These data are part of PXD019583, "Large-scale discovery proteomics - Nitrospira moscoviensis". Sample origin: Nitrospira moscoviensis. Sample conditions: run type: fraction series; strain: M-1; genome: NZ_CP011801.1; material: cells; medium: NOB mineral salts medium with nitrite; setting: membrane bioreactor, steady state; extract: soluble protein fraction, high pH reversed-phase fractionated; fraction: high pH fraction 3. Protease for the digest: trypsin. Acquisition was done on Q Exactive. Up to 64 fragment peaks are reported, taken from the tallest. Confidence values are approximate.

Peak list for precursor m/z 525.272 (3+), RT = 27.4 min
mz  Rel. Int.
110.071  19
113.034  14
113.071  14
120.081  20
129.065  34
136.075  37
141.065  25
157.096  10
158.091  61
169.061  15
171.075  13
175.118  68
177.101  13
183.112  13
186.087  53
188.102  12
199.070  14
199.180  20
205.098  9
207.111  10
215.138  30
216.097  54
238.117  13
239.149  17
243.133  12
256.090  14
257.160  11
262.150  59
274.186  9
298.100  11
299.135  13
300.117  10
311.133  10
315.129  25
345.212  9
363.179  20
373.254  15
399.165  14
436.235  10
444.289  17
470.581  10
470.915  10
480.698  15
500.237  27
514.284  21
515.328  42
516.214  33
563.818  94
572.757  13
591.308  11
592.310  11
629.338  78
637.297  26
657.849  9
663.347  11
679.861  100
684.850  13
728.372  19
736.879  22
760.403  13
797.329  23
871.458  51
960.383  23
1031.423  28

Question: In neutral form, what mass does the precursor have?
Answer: Applying (m/z − 1.00728) × 3 yields 1572.794 Da.

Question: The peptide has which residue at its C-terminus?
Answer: It is arginine (R).

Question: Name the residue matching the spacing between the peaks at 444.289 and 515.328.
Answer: Here the gap is 71.039, a match for alanine (A) with its residue mass of 71.037.

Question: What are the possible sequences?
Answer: TNTMVRPGSDAAVVR - 99%

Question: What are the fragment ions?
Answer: y13^2+ = 679.861, y11^2+ = 563.818, y12^2+ = 629.338, y1 = 175.118, y1-NH3 = 158.091, b2 = 216.097, y9 = 871.458, y5 = 515.328, y14^2+ = 736.879, y10^2+ = 514.284, y14-NH3^2+ = 728.372, y4 = 444.289, y3 = 373.254, b2-NH3 = 199.070, b3-H2O = 299.135, a2 = 188.102, y2-NH3 = 257.160, b3-NH3 = 300.117, y9^2+ = 436.235, y2 = 274.186

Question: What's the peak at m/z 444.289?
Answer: The ion y4 accounts for m/z 444.289: the last 4 residues (AVVR), charge 1+.

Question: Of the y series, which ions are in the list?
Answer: y1, y2, y3, y4, y5, y9, y10, y11, y12, y13 and y14.

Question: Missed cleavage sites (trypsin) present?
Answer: No, none.